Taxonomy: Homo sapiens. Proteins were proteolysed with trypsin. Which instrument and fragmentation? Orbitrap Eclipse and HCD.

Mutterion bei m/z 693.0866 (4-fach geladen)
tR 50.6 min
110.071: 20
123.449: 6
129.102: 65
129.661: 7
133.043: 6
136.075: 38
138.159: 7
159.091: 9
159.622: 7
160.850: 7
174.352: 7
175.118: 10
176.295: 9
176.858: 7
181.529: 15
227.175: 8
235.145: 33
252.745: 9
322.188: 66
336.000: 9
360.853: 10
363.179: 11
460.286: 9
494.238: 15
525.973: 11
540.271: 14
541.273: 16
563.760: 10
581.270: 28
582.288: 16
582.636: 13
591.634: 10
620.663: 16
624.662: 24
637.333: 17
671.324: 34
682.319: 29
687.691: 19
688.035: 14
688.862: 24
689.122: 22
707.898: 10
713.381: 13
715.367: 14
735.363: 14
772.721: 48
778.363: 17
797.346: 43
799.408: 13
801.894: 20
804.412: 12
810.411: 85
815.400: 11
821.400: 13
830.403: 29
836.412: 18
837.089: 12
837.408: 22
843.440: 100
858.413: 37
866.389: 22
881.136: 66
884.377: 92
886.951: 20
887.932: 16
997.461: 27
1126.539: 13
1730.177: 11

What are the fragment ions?
175.118 is y1 +R, 322.188 is y2 +F, 494.238 is y4 +GD, 581.270 is y5 +S, 682.319 is y6 +T, 797.346 is y7 +D, 884.377 is y8 +S, 997.461 is y9 +I, 836.412 is y21+++, 830.403 is b13++, 886.951 is b14++ +I, 591.634 is b14+++, 821.400 is b13-H2O++, 235.145 is a2, 136.075 is imm Y

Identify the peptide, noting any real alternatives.
VYKEM[+15.9949]YKTDLEKDIISDTSGDFR
P(correct): 99%
Lower-ranked matches: none close

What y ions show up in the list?
y1, y2, y4, y5, y6, y7, y8, y9 and y21.

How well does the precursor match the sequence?
Error in ppm: -1.5 (calculated m/z 693.0876).

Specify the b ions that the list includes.
b13 and b14.